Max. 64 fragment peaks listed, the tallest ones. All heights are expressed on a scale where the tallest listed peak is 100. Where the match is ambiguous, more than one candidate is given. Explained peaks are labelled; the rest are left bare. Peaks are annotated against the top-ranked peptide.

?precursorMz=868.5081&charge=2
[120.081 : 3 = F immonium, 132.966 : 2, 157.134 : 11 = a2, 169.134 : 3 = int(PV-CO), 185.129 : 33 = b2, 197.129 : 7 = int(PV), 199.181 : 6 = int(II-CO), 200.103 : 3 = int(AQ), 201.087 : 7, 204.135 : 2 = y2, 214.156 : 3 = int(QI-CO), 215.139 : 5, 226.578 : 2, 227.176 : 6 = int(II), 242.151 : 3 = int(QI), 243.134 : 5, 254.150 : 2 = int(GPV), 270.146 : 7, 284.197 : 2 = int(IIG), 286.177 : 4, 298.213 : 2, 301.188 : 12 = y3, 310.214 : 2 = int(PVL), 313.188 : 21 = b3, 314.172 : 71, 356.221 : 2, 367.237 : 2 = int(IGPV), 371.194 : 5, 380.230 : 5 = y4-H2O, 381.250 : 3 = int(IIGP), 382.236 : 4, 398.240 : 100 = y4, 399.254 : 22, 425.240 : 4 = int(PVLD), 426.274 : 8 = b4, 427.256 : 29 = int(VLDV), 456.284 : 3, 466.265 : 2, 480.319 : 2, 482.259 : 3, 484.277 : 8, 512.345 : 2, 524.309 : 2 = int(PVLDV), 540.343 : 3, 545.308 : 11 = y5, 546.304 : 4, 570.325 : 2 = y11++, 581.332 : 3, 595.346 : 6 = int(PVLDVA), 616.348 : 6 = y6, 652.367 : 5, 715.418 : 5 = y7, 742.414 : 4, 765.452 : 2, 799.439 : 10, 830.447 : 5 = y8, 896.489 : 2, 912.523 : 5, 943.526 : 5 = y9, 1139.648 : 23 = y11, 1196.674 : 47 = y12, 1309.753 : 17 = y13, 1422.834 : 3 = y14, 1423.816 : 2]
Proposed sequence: IAQIIGPVLDVAFPPGK picked at isotope +1
P(correct): 90%
PTMs: none
Intensity explained: 67%
Bond coverage: 13 of 16
Neutral mass: 1735.002 Da (M+1 peak)

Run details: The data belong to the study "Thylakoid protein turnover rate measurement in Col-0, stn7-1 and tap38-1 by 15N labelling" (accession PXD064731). Sampled organism(s): Arabidopsis thaliana. Digestion was done with trypsin. Acquisition details: instrument Orbitrap Exploris 240, fragmentation HCD.